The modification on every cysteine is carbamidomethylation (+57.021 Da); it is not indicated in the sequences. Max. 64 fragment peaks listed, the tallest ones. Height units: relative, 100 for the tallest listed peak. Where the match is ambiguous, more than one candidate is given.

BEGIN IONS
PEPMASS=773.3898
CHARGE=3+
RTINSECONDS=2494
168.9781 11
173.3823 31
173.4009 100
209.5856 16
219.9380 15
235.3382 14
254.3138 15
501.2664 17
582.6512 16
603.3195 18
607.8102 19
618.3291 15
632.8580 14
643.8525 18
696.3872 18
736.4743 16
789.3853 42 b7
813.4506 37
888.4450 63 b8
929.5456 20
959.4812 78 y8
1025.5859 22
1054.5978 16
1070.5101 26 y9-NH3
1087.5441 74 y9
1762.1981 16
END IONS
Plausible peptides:
1. TLEM[+15.9949]ANIVETIQADQDELIR (possible, 60%)
Observed mass: 2317.148 Da

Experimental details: In terms of species, the sample is from Ferrimicrobium acidiphilum DSM 19497. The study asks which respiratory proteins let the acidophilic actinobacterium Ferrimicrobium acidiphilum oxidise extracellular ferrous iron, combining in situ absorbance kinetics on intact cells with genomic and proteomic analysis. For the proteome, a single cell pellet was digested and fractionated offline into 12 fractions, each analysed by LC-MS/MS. Conditions of this sample: run type: fraction series; strain: DSM 19497; material: cells; fraction: basic reverse phase fraction 07. The protease used was trypsin. The spectra come from Orbitrap Fusion, and fragmentation was by HCD.